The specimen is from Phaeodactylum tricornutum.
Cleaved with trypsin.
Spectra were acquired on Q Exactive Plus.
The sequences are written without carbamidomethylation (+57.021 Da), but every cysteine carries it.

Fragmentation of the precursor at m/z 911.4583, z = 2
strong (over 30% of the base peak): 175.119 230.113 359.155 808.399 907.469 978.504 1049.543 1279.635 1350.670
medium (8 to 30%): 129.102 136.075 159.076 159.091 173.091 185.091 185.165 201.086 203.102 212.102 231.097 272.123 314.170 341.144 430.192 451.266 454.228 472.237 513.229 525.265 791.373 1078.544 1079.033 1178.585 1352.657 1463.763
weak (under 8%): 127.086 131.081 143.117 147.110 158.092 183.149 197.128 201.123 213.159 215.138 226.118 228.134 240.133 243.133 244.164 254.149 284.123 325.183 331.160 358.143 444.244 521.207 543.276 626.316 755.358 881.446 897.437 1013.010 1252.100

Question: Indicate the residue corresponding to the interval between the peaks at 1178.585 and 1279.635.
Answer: Delta = 101.050; match: threonine (T) (residue mass 101.048).

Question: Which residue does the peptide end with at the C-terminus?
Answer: R, that is, arginine.

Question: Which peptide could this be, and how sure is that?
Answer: SAAEIATEAAVPMEYLR, 99%

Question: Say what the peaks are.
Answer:
ion	m/z
y_1	175.119
y_3	451.266
y_6	808.399
y_7	907.469
y_8	978.504
y_9	1049.543
y_10	1178.585
y_11	1279.635
y_12	1350.670
y_13	1463.763
b_2	159.076
b_3	230.113
b_4	359.155
b_5	472.237
b_6	543.276
y_1-NH3	158.092
y_6-NH3	791.373
b_3-H2O	212.102
b_4-H2O	341.144
b_5-H2O	454.228
b_6-H2O	525.265
b_7-H2O	626.316
b_8-H2O	755.358
b_10-H2O	897.437
a_2	131.081
a_4	331.160
a_5	444.244
internal AT	173.091
internal VP	197.128
internal AE	201.086
internal TE-CO	203.102
internal EI-CO	215.138
internal TE	231.097
internal EI	243.133
internal AAE	272.123
internal AEI	314.170
internal PME	358.143
internal PMEY	521.207
imm Y	136.075